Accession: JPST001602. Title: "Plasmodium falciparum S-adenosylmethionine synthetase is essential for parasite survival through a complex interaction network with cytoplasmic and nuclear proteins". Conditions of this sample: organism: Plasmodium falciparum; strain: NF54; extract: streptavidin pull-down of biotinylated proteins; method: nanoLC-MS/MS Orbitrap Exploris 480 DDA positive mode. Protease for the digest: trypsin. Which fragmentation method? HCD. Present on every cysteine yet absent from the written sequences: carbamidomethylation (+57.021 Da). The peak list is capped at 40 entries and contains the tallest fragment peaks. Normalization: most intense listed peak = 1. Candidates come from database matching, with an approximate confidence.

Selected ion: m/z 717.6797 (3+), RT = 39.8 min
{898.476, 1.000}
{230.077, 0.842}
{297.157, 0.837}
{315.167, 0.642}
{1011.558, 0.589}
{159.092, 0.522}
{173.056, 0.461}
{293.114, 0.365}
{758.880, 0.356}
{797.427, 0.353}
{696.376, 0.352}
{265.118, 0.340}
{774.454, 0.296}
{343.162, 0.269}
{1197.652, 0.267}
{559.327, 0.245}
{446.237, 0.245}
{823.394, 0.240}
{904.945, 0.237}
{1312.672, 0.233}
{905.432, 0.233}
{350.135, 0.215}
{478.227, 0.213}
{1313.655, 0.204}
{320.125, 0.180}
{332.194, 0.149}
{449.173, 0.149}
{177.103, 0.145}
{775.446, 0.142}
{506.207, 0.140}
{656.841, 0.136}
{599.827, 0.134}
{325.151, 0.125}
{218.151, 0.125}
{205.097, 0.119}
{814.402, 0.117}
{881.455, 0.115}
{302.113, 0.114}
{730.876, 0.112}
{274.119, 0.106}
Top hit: GDGLYEGFDWLTTHLNNAK - 99%
Mods: none; Molecular formula: C97H139N25O31; Monoisotopic mass: 2150.0069 Da; Matched intensity: 80%; Bond coverage: 15 of 18; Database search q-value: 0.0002
Peak identities:
y8	898.476
b3	230.077
y3-NH3	315.167
y9	1011.558
imm. W	159.092
b2	173.056
int(YE)	293.114
y13++	758.880
y7	797.427
y6	696.376
int(YE-CO)	265.118
b4	343.162
y10	1197.652
y5	559.327
y4	446.237
y14++	823.394
y15++	904.945
y11	1312.672
int(YEG)	350.135
int(GFD)	320.125
y3	332.194
int(GF-CO)	177.103
int(GFDW)	506.207
y11++	656.841
b4-H2O	325.151
y2	218.151
int(GF)	205.097
y14-H2O++	814.402
y8-NH3	881.455
int(DW)	302.113
int(DW-CO)	274.119